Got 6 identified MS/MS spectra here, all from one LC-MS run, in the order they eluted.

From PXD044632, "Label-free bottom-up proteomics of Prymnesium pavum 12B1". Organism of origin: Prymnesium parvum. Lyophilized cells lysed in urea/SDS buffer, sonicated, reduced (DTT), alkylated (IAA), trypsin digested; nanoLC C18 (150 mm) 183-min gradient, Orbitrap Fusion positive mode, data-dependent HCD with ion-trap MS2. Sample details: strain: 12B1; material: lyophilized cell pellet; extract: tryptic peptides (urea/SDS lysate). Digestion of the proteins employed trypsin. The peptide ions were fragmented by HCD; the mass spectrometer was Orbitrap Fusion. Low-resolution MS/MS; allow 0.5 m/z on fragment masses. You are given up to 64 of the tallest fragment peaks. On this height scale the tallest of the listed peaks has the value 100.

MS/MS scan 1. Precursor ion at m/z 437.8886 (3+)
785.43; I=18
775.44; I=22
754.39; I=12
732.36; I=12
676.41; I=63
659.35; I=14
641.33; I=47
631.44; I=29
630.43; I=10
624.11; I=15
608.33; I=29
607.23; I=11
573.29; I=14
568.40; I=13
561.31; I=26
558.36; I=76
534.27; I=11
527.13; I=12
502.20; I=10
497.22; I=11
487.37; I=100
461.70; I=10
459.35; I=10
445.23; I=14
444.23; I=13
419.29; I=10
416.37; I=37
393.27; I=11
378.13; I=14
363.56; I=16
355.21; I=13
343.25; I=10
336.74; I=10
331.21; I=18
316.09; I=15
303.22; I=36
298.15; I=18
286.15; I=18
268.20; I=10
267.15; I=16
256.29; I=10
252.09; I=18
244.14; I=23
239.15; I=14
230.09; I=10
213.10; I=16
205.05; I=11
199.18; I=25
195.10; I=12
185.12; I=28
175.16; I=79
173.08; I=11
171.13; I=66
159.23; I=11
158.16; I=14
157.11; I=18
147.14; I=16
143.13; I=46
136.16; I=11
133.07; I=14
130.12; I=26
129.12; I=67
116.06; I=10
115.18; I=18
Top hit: DNC(+57.02)HNIAAIKR
Estimated probability: 0.99
Labelled peaks:
785.43; I=18 = y7
775.44; I=22 = n/a
754.39; I=12 = b6
732.36; I=12 = n/a
676.41; I=63 = n/a
659.35; I=14 = n/a
641.33; I=47 = b5
631.44; I=29 = n/a
630.43; I=10 = n/a
624.11; I=15 = n/a
608.33; I=29 = n/a
607.23; I=11 = n/a
573.29; I=14 = n/a
568.40; I=13 = n/a
561.31; I=26 = n/a
558.36; I=76 = y5
534.27; I=11 = n/a
527.13; I=12 = b4
502.20; I=10 = n/a
497.22; I=11 = n/a
487.37; I=100 = y4
461.70; I=10 = n/a
459.35; I=10 = n/a
445.23; I=14 = n/a
444.23; I=13 = n/a
419.29; I=10 = n/a
416.37; I=37 = y3
393.27; I=11 = y7^2
378.13; I=14 = n/a
363.56; I=16 = n/a
355.21; I=13 = n/a
343.25; I=10 = n/a
336.74; I=10 = n/a
331.21; I=18 = n/a
316.09; I=15 = n/a
303.22; I=36 = y2
298.15; I=18 = n/a
286.15; I=18 = n/a
268.20; I=10 = n/a
267.15; I=16 = n/a
256.29; I=10 = n/a
252.09; I=18 = n/a
244.14; I=23 = n/a
239.15; I=14 = n/a
230.09; I=10 = b2
213.10; I=16 = b2-17
205.05; I=11 = n/a
199.18; I=25 = n/a
195.10; I=12 = n/a
185.12; I=28 = n/a
175.16; I=79 = y1
173.08; I=11 = n/a
171.13; I=66 = n/a
159.23; I=11 = n/a
158.16; I=14 = n/a
157.11; I=18 = y1-18
147.14; I=16 = n/a
143.13; I=46 = n/a
136.16; I=11 = n/a
133.07; I=14 = n/a
130.12; I=26 = n/a
129.12; I=67 = n/a
116.06; I=10 = n/a
115.18; I=18 = n/a

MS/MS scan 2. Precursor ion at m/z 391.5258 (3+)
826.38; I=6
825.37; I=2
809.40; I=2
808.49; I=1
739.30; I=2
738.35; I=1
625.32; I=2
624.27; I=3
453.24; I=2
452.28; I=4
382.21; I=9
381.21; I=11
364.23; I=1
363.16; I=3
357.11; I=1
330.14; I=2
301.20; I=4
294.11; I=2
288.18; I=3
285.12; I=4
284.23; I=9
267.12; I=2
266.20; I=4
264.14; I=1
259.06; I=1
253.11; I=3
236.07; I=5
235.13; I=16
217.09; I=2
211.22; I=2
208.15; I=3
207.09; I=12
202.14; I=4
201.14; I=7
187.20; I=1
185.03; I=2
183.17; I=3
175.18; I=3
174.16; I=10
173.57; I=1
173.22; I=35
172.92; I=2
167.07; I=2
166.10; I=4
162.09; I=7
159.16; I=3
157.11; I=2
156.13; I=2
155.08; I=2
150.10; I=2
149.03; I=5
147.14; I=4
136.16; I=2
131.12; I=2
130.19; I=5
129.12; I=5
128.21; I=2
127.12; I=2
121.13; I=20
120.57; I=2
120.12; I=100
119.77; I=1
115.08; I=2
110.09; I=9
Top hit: FSLSNGDAPHK
Estimated probability: 0.99
Labelled peaks:
826.38; I=6 = n/a
825.37; I=2 = y8
809.40; I=2 = n/a
808.49; I=1 = n/a
739.30; I=2 = n/a
738.35; I=1 = y7
625.32; I=2 = n/a
624.27; I=3 = y6
453.24; I=2 = n/a
452.28; I=4 = y4
382.21; I=9 = n/a
381.21; I=11 = y3
364.23; I=1 = n/a
363.16; I=3 = n/a
357.11; I=1 = n/a
330.14; I=2 = n/a
301.20; I=4 = n/a
294.11; I=2 = n/a
288.18; I=3 = n/a
285.12; I=4 = n/a
284.23; I=9 = y2
267.12; I=2 = n/a
266.20; I=4 = n/a
264.14; I=1 = n/a
259.06; I=1 = n/a
253.11; I=3 = n/a
236.07; I=5 = n/a
235.13; I=16 = b2
217.09; I=2 = n/a
211.22; I=2 = n/a
208.15; I=3 = n/a
207.09; I=12 = a2
202.14; I=4 = n/a
201.14; I=7 = n/a
187.20; I=1 = n/a
185.03; I=2 = n/a
183.17; I=3 = n/a
175.18; I=3 = n/a
174.16; I=10 = n/a
173.57; I=1 = n/a
173.22; I=35 = n/a
172.92; I=2 = n/a
167.07; I=2 = n/a
166.10; I=4 = n/a
162.09; I=7 = n/a
159.16; I=3 = n/a
157.11; I=2 = n/a
156.13; I=2 = n/a
155.08; I=2 = n/a
150.10; I=2 = n/a
149.03; I=5 = n/a
147.14; I=4 = y1
136.16; I=2 = n/a
131.12; I=2 = n/a
130.19; I=5 = n/a
129.12; I=5 = y1-18
128.21; I=2 = n/a
127.12; I=2 = n/a
121.13; I=20 = n/a
120.57; I=2 = n/a
120.12; I=100 = immonium F
119.77; I=1 = n/a
115.08; I=2 = n/a
110.09; I=9 = immonium H

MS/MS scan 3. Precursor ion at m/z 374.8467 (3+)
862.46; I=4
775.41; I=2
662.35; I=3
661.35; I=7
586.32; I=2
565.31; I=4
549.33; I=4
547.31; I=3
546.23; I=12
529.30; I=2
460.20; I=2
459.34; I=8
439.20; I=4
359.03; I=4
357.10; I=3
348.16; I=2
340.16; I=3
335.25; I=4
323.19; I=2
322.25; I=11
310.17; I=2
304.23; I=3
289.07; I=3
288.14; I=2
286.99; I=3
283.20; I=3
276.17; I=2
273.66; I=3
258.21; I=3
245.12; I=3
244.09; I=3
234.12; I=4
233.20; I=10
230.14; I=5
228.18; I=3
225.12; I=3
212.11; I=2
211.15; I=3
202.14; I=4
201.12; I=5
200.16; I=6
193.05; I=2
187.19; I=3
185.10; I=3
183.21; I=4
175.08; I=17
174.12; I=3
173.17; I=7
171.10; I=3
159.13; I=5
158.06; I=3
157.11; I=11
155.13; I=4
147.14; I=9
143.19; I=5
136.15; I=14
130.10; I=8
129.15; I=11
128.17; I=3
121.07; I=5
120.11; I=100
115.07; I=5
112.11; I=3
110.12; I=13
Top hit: FLSNDSHFR
Estimated probability: 0.99
Labelled peaks:
862.46; I=4 = y7
775.41; I=2 = y6
662.35; I=3 = y5+i
661.35; I=7 = y5
586.32; I=2 = n/a
565.31; I=4 = n/a
549.33; I=4 = n/a
547.31; I=3 = y4+i
546.23; I=12 = y4
529.30; I=2 = n/a
460.20; I=2 = y3+i
459.34; I=8 = y3
439.20; I=4 = n/a
359.03; I=4 = n/a
357.10; I=3 = n/a
348.16; I=2 = b3
340.16; I=3 = n/a
335.25; I=4 = n/a
323.19; I=2 = n/a
322.25; I=11 = y2
310.17; I=2 = n/a
304.23; I=3 = n/a
289.07; I=3 = n/a
288.14; I=2 = n/a
286.99; I=3 = n/a
283.20; I=3 = n/a
276.17; I=2 = n/a
273.66; I=3 = n/a
258.21; I=3 = n/a
245.12; I=3 = n/a
244.09; I=3 = n/a
234.12; I=4 = n/a
233.20; I=10 = a2
230.14; I=5 = n/a
228.18; I=3 = n/a
225.12; I=3 = n/a
212.11; I=2 = n/a
211.15; I=3 = n/a
202.14; I=4 = n/a
201.12; I=5 = n/a
200.16; I=6 = n/a
193.05; I=2 = n/a
187.19; I=3 = n/a
185.10; I=3 = n/a
183.21; I=4 = n/a
175.08; I=17 = y1
174.12; I=3 = n/a
173.17; I=7 = n/a
171.10; I=3 = n/a
159.13; I=5 = n/a
158.06; I=3 = n/a
157.11; I=11 = y1-18
155.13; I=4 = n/a
147.14; I=9 = n/a
143.19; I=5 = n/a
136.15; I=14 = n/a
130.10; I=8 = n/a
129.15; I=11 = n/a
128.17; I=3 = n/a
121.07; I=5 = n/a
120.11; I=100 = immonium F
115.07; I=5 = n/a
112.11; I=3 = n/a
110.12; I=13 = immonium H

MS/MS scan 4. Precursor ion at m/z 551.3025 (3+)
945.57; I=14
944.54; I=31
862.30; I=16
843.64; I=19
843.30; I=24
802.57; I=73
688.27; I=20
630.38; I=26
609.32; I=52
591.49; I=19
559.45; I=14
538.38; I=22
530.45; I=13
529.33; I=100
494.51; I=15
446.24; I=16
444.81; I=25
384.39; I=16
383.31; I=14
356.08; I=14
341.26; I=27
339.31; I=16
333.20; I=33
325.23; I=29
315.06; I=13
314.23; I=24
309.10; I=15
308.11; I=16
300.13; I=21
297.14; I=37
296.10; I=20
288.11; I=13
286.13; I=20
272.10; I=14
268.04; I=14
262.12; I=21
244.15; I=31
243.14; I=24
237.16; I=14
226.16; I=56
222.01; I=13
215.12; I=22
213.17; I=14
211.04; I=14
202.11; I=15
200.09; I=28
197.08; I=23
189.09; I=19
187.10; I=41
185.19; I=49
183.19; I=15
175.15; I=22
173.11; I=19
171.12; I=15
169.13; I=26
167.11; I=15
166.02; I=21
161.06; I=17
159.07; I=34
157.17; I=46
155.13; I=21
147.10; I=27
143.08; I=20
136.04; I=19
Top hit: LAAGAPGAVTSNLPVADK
Estimated probability: 0.99
Labelled peaks:
945.57; I=14 = y9+i
944.54; I=31 = y9
862.30; I=16 = n/a
843.64; I=19 = n/a
843.30; I=24 = n/a
802.57; I=73 = n/a
688.27; I=20 = n/a
630.38; I=26 = n/a
609.32; I=52 = b8
591.49; I=19 = n/a
559.45; I=14 = n/a
538.38; I=22 = b7
530.45; I=13 = y5+i
529.33; I=100 = y5
494.51; I=15 = n/a
446.24; I=16 = n/a
444.81; I=25 = n/a
384.39; I=16 = n/a
383.31; I=14 = n/a
356.08; I=14 = n/a
341.26; I=27 = n/a
339.31; I=16 = n/a
333.20; I=33 = y3
325.23; I=29 = n/a
315.06; I=13 = n/a
314.23; I=24 = n/a
309.10; I=15 = n/a
308.11; I=16 = n/a
300.13; I=21 = n/a
297.14; I=37 = n/a
296.10; I=20 = n/a
288.11; I=13 = n/a
286.13; I=20 = n/a
272.10; I=14 = n/a
268.04; I=14 = n/a
262.12; I=21 = y2
244.15; I=31 = y2-18
243.14; I=24 = n/a
237.16; I=14 = n/a
226.16; I=56 = n/a
222.01; I=13 = n/a
215.12; I=22 = n/a
213.17; I=14 = n/a
211.04; I=14 = n/a
202.11; I=15 = n/a
200.09; I=28 = n/a
197.08; I=23 = n/a
189.09; I=19 = n/a
187.10; I=41 = n/a
185.19; I=49 = b2
183.19; I=15 = n/a
175.15; I=22 = n/a
173.11; I=19 = n/a
171.12; I=15 = n/a
169.13; I=26 = n/a
167.11; I=15 = n/a
166.02; I=21 = n/a
161.06; I=17 = n/a
159.07; I=34 = n/a
157.17; I=46 = a2
155.13; I=21 = n/a
147.10; I=27 = y1
143.08; I=20 = n/a
136.04; I=19 = n/a

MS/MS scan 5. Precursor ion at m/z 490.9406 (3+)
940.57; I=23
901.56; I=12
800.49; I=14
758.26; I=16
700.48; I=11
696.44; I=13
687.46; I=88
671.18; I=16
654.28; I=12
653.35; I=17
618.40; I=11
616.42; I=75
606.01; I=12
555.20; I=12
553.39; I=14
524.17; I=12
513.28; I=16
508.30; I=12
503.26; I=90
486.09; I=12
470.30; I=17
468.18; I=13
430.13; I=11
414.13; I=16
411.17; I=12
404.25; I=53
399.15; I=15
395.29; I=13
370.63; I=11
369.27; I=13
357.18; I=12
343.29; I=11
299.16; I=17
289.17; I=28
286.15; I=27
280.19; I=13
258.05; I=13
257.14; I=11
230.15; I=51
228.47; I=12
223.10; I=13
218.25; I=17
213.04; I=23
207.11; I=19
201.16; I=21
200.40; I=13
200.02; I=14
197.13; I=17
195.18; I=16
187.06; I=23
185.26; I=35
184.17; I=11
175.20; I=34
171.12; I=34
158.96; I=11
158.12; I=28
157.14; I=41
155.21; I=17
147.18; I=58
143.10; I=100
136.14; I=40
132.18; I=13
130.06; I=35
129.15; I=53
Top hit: AVDNLGTIALVDAAK
Estimated probability: 0.99
Labelled peaks:
940.57; I=23 = n/a
901.56; I=12 = y9
800.49; I=14 = y8
758.26; I=16 = n/a
700.48; I=11 = y14^2
696.44; I=13 = n/a
687.46; I=88 = y7
671.18; I=16 = n/a
654.28; I=12 = n/a
653.35; I=17 = b7-18
618.40; I=11 = b13-18^2
616.42; I=75 = y6
606.01; I=12 = n/a
555.20; I=12 = n/a
553.39; I=14 = n/a
524.17; I=12 = n/a
513.28; I=16 = b5
508.30; I=12 = n/a
503.26; I=90 = y5
486.09; I=12 = n/a
470.30; I=17 = n/a
468.18; I=13 = n/a
430.13; I=11 = n/a
414.13; I=16 = n/a
411.17; I=12 = n/a
404.25; I=53 = y4
399.15; I=15 = n/a
395.29; I=13 = n/a
370.63; I=11 = n/a
369.27; I=13 = n/a
357.18; I=12 = n/a
343.29; I=11 = n/a
299.16; I=17 = n/a
289.17; I=28 = y3
286.15; I=27 = b3
280.19; I=13 = n/a
258.05; I=13 = n/a
257.14; I=11 = n/a
230.15; I=51 = n/a
228.47; I=12 = n/a
223.10; I=13 = n/a
218.25; I=17 = y2
213.04; I=23 = n/a
207.11; I=19 = n/a
201.16; I=21 = y2-17
200.40; I=13 = n/a
200.02; I=14 = n/a
197.13; I=17 = n/a
195.18; I=16 = n/a
187.06; I=23 = n/a
185.26; I=35 = n/a
184.17; I=11 = n/a
175.20; I=34 = n/a
171.12; I=34 = b2
158.96; I=11 = n/a
158.12; I=28 = n/a
157.14; I=41 = n/a
155.21; I=17 = n/a
147.18; I=58 = y1
143.10; I=100 = a2
136.14; I=40 = n/a
132.18; I=13 = n/a
130.06; I=35 = n/a
129.15; I=53 = y1-18

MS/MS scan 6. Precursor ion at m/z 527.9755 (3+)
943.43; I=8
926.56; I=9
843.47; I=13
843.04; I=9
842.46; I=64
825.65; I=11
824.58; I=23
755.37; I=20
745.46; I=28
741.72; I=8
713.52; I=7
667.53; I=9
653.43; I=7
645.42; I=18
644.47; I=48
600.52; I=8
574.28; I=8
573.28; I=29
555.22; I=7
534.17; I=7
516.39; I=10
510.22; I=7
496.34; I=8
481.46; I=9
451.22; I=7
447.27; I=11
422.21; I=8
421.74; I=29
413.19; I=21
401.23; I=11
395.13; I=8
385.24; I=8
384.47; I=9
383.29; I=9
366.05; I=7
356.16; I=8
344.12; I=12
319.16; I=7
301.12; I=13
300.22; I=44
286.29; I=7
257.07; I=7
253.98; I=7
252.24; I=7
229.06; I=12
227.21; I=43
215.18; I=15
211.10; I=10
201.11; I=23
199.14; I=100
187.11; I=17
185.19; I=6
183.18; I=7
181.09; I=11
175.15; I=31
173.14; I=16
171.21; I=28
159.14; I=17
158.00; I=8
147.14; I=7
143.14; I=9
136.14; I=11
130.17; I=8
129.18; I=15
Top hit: LILGELTPTAGEVLR
Estimated probability: 0.99
Labelled peaks:
943.43; I=8 = y9
926.56; I=9 = y9-17
843.47; I=13 = n/a
843.04; I=9 = n/a
842.46; I=64 = y8
825.65; I=11 = n/a
824.58; I=23 = n/a
755.37; I=20 = n/a
745.46; I=28 = y7
741.72; I=8 = n/a
713.52; I=7 = n/a
667.53; I=9 = n/a
653.43; I=7 = n/a
645.42; I=18 = y6+i
644.47; I=48 = y6
600.52; I=8 = n/a
574.28; I=8 = y5+i
573.28; I=29 = y5
555.22; I=7 = n/a
534.17; I=7 = n/a
516.39; I=10 = y4
510.22; I=7 = n/a
496.34; I=8 = b10-18^2
481.46; I=9 = n/a
451.22; I=7 = n/a
447.27; I=11 = n/a
422.21; I=8 = n/a
421.74; I=29 = y8^2
413.19; I=21 = n/a
401.23; I=11 = n/a
395.13; I=8 = n/a
385.24; I=8 = n/a
384.47; I=9 = n/a
383.29; I=9 = n/a
366.05; I=7 = n/a
356.16; I=8 = n/a
344.12; I=12 = n/a
319.16; I=7 = n/a
301.12; I=13 = n/a
300.22; I=44 = n/a
286.29; I=7 = n/a
257.07; I=7 = n/a
253.98; I=7 = n/a
252.24; I=7 = n/a
229.06; I=12 = n/a
227.21; I=43 = b2
215.18; I=15 = n/a
211.10; I=10 = n/a
201.11; I=23 = n/a
199.14; I=100 = a2
187.11; I=17 = n/a
185.19; I=6 = n/a
183.18; I=7 = n/a
181.09; I=11 = n/a
175.15; I=31 = y1
173.14; I=16 = n/a
171.21; I=28 = n/a
159.14; I=17 = n/a
158.00; I=8 = n/a
147.14; I=7 = n/a
143.14; I=9 = n/a
136.14; I=11 = n/a
130.17; I=8 = n/a
129.18; I=15 = n/a